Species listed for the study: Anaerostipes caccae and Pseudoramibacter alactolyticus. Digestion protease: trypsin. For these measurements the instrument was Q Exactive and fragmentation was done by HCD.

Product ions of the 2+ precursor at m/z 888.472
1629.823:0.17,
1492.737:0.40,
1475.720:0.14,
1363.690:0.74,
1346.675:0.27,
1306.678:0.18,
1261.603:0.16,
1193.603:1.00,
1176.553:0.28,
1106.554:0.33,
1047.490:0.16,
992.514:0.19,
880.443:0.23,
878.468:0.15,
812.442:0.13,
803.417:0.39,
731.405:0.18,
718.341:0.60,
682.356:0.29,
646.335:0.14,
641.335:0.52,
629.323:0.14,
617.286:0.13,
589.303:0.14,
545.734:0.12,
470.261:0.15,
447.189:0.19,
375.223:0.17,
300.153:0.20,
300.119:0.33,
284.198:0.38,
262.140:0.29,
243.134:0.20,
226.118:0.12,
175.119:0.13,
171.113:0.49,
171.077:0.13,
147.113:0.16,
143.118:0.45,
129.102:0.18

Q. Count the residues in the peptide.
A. It contains 16 residues.

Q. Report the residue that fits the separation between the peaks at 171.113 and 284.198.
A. The observed gap, 113.085, agrees with the residue mass of leucine or isoleucine (L/I), 113.084.

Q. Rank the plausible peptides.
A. AVIEGLSNNFNNKLDK (0.99)

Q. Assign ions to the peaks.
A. y1-H2O = 129.102, a2 = 143.118, y1 = 147.113, b2 = 171.113, internal IE = 243.134, y2 = 262.140, b3 = 284.198, internal IEG = 300.153, y3 = 375.223, b5 = 470.261, y12(2+) = 682.356, y6 = 731.405, y14(2+) = 803.417, y7 = 878.468, b9-H2O = 880.443, y8 = 992.514, y9 = 1106.554, y10-NH3 = 1176.553, y10 = 1193.603, y11 = 1306.678, y12-NH3 = 1346.675, y12 = 1363.690, y13-NH3 = 1475.720, y13 = 1492.737, b15 = 1629.823

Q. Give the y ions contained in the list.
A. y1, y2, y3, y6, y7, y8, y9, y10, y11, y12, y13 and y14.